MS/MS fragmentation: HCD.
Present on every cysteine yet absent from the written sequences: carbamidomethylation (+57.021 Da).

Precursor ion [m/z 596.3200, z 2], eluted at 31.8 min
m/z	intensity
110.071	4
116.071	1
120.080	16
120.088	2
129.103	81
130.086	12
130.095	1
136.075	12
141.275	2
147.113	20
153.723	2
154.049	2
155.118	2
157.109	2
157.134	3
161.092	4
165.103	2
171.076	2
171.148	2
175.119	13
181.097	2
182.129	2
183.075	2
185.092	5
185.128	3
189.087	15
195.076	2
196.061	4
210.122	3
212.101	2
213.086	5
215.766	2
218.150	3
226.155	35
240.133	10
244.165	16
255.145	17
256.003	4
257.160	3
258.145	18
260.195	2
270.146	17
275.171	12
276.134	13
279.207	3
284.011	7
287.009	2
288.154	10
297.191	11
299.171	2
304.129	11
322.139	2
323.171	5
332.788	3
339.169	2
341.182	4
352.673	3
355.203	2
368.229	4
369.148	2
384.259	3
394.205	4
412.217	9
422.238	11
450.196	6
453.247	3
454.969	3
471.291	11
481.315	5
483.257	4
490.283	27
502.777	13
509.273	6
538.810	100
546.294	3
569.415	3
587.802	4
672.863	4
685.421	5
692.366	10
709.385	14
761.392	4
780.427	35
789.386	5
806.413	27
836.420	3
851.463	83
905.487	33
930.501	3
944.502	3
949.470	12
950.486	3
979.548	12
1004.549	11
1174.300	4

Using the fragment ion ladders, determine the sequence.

For precursor m/z 596.3200 and charge 2+: neutral mass 1190.625 Da.

y ladder as read from the C-terminus, with water plus a proton (19.018) as the base:
y1 147.113: +128.095 = K
y2 275.171: +128.058 = Q
y3 422.238: +147.067 = F
y4 509.273: +87.035 = S
y6 709.385: +200.112 = maybe L/I + S, or T + V; order not shown
y7 780.427: +71.042 = A
y8 851.463: +71.036 = A
y9 979.548: +128.085 = K
Whole peptide (MH+) minus the last y ion: 212.08 = maybe D + P; order not shown

b series, read from the N-terminus, starting from a proton (1.007):
b2 213.086: +212.079 = maybe D + P; order not shown
b3 341.182: +128.096 = K
b4 412.217: +71.035 = A
b5 483.257: +71.040 = A

These singly charged ions give only part of the sequence: <gap 212.079>KAA<gap 200.112>SFQK.

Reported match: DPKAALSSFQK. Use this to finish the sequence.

- DP: calculated 212.080, observed 212.079
- LS: calculated 200.116, observed 200.112
Peptide mass: 1190.630 Da (calculated).

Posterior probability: 90%
Peak assignments: 538.810 [y10^2] | 851.463 [y8] | 129.103 [y1-H2O] | 226.155 [int PK] | 780.427 [y7] | 490.283 [y9^2] | 147.113 [y1] | 258.145 [y2-NH3] | 270.146 [int LSS-H2O] | 120.080 [Imm-F] | 709.385 [y6] | 276.134 [int FQ] | 979.548 [y9] | 275.171 [y2] | 130.086 [y1-NH3] | 304.129 [int SSF-H2O] | 297.191 [int PKA] | 422.238 [y3] | 288.154 [int LSS] | 692.366 [y6-NH3] | 412.217 [b4] | 509.273 [y4] | 450.196 [int SSFQ] | 481.315 [int PKAAL] | 323.171 [b3-H2O] | 185.092 [a2] | 213.086 [b2] | 483.257 [b5] | 341.182 [b3] | 587.802 [parent-NH3^2] | 394.205 [b4-H2O] | 368.229 [int PKAA] | 257.160 [y2-H2O] | 157.134 [int AL-CO] | 185.128 [int AL] | 384.259 [int KAAL] | 322.139 [int SSF] | 355.203 [y6^2] | 195.076 [b2-H2O]